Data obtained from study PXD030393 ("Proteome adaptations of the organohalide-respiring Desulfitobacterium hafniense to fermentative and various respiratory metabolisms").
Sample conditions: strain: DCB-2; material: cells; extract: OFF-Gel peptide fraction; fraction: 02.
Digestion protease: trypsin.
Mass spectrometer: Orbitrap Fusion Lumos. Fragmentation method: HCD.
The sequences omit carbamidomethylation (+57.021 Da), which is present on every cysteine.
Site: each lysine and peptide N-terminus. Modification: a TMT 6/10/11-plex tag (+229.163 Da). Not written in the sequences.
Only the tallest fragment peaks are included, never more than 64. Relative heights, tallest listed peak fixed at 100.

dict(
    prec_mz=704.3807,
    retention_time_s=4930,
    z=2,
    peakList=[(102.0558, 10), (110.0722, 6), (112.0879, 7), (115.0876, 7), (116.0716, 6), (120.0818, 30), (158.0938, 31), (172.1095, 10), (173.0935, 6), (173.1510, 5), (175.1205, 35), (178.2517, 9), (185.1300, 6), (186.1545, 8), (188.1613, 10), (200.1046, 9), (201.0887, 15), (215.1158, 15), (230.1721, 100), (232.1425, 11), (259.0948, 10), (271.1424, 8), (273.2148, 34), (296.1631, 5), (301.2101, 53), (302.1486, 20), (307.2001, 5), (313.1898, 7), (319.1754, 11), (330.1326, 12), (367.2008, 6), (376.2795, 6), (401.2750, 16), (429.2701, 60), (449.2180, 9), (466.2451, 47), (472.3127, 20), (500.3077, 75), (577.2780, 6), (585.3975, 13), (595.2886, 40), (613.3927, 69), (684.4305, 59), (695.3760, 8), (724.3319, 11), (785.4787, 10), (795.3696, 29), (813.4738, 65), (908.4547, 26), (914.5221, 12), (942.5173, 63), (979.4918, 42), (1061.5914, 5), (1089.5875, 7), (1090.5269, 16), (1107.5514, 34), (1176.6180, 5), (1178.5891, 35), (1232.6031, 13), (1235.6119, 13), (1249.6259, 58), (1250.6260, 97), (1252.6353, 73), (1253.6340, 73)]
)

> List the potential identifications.
AQALAEEFSGR - 99%

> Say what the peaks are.
175.1205	y1 +R
232.1425	y2 +G
319.1754	y3 +S
466.2451	y4 +F
595.2886	y5 +E
724.3319	y6 +E
795.3696	y7 +A
908.4547	y8 +L
979.4918	y9 +A
1107.5514	y10 +Q
301.2101	b1 +A
429.2701	b2 +Q
500.3077	b3 +A
613.3927	b4 +L
684.4305	b5 +A
813.4738	b6 +E
942.5173	b7 +E
1089.5875	b8 +F
1176.6180	b9 +S
158.0938	y1-NH3
215.1158	y2-NH3
302.1486	y3-NH3
449.2180	y4-NH3
577.2780	y5-H2O
1090.5269	y10-NH3
273.2148	a1
401.2750	a2
472.3127	a3
585.3975	a4
785.4787	a6
914.5221	a7
1061.5914	a8
695.3760	p-H2O++
172.1095	int QA-CO
173.0935	int AE-CO
185.1300	int AL
200.1046	int QA
201.0887	int AE
259.0948	int EE
313.1898	int QAL
330.1326	int AEE
102.0558	imm. E
112.0879	imm. R-NH3
120.0818	imm. F
230.1721	cleaved tag